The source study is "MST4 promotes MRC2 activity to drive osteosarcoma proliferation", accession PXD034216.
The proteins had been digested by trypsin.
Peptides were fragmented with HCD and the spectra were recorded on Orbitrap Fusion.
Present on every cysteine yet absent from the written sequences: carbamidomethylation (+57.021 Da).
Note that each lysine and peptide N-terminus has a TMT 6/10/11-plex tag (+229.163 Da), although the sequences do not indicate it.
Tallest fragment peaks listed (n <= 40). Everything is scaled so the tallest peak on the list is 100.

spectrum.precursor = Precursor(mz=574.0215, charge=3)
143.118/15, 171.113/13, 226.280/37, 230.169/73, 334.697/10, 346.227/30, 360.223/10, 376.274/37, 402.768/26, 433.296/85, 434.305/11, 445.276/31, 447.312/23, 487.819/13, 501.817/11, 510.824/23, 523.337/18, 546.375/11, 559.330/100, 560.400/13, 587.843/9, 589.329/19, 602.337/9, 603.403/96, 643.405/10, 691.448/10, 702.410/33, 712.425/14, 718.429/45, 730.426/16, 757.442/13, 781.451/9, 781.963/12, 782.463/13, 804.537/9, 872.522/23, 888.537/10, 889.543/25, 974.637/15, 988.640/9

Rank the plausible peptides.
RYGLIGLN[Deamidated]GIGK 0.99

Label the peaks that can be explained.
376.274 -> y1 | 433.296 -> y2 | 546.375 -> y3 | 603.403 -> y4 | 718.429 -> y5 | 888.537 -> y7 | 360.223 -> b4²⁺ | 889.543 -> b6 | 445.276 -> b6²⁺ | 501.817 -> b7²⁺ | 559.330 -> b8²⁺ | 587.843 -> b9²⁺ | 589.329 -> b3-NH3 | 702.410 -> b4-NH3 | 872.522 -> b6-NH3 | 143.118 -> int. GL-CO | 171.113 -> int. GL | 230.169 -> cleaved tag

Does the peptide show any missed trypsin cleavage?
1 altogether: after R1.

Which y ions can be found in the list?
y1, y2, y3, y4, y5 and y7.